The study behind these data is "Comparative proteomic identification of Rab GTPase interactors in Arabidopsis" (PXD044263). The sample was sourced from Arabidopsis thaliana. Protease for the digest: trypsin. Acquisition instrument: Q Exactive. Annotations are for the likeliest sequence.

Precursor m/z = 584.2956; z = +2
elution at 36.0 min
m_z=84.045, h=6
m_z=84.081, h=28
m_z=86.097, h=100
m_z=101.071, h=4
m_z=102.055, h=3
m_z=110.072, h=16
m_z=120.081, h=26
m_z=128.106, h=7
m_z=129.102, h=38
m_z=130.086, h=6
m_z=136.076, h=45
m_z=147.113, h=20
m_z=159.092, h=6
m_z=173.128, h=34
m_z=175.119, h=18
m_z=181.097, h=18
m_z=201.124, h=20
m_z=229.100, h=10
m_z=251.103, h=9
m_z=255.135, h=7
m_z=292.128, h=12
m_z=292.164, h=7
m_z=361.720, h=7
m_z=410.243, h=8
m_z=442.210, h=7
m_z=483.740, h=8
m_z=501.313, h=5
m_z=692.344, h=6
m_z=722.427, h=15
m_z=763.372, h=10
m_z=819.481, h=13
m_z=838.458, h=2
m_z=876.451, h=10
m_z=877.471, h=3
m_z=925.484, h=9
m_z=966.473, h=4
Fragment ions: 86.097: L/I immonium; 136.076: Y immonium; 129.102: y1-H2O+; 84.081: K-NH3 immonium; 147.113: y1+; 292.128: b2+; 763.372: y6+; 876.451: y7+; 130.086: y1-NH3+; 692.344: y5+; 84.045: E-H2O immonium; 101.071: Q immonium; 102.055: E immonium
Interpretation: YQIAEEMRK
Confidence in the match: almost certain, 98%
Modified residues: none
Molecular formula: C50H82N14O16S
Theoretical neutral mass: 1166.5754 Da
Precursor mass error: +1.1 ppm
Bonds covered: 4 of 8
Measured neutral mass: 1166.577 Da
Order not fixed by the main ion series: Y1-Q2, E5-R8